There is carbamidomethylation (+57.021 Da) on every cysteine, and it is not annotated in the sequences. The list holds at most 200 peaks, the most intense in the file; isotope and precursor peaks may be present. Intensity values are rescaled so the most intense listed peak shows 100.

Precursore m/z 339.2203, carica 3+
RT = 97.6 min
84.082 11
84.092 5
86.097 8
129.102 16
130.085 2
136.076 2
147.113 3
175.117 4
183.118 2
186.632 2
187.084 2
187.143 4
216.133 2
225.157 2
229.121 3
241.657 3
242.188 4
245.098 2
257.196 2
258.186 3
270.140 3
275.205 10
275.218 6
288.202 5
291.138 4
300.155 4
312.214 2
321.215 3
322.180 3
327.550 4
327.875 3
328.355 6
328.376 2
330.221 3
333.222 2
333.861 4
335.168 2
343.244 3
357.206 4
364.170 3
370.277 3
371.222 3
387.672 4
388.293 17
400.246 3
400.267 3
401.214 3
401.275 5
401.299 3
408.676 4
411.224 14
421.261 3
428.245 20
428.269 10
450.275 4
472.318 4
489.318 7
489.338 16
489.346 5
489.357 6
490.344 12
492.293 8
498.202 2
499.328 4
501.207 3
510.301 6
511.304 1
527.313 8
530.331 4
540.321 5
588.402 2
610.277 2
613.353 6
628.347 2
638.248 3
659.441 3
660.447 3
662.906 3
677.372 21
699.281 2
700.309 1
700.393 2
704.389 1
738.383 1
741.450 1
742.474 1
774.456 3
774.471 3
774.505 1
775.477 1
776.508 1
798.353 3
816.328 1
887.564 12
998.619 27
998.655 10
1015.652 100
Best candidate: KLDAVTLKK
Assignment confidence: confident
Backbone bonds with an ion: 8 of 8
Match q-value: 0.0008
Fragment matches: 147.113 -> y1, 275.205 -> y2, 388.293 -> y3, 489.338 -> y4, 588.402 -> y5, 659.441 -> y6, 330.221 -> y6 2+, 774.471 -> y7, 887.564 -> y8, 242.188 -> b2, 357.206 -> b3, 428.245 -> b4, 527.313 -> b5, 741.450 -> b7, 371.222 -> b7 2+, 129.102 -> y1-H2O, 130.085 -> y1-NH3, 257.196 -> y2-H2O, 258.186 -> y2-NH3, 370.277 -> y3-H2O, 472.318 -> y4-NH3, 321.215 -> y6-H2O 2+, 225.157 -> b2-NH3, 411.224 -> b4-NH3, 510.301 -> b5-NH3, 333.222 -> p-H2O 3+, 1015.652 -> p, 300.155 -> internal LDA, 86.097 -> Imm-L/I, 511.304 -> b5-NH3 isotope, 660.447 -> y6 isotope, 775.477 -> y7 isotope

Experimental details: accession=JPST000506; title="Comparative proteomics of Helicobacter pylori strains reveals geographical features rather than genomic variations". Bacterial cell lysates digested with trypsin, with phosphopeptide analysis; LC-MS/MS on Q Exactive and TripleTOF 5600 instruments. Sample conditions: organism: Helicobacter pylori. Digestion enzyme: trypsin.